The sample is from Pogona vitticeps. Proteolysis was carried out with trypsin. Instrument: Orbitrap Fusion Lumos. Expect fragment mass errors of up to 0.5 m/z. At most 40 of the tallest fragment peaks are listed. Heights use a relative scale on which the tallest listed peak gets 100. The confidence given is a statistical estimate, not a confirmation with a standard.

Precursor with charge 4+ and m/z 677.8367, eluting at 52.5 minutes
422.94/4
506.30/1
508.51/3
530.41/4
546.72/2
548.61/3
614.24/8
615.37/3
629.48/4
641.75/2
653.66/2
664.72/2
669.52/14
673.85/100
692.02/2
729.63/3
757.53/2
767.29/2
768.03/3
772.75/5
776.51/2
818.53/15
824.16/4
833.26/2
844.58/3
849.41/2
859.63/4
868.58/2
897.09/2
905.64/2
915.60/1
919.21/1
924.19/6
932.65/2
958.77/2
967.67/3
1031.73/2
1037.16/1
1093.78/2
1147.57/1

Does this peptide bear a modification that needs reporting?
Modifications to report: none.

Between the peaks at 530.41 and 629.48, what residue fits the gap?
The two peaks differ by 99.07; this matches valine (V), residue mass 99.07.

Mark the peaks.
[(530.41, "y4"), (629.48, "y5"), (844.58, "y7"), (422.94, "y7^2+"), (818.53, "y21^3+")]

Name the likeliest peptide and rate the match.
QQHELDDAEERAEIAESQVNKLR (99%)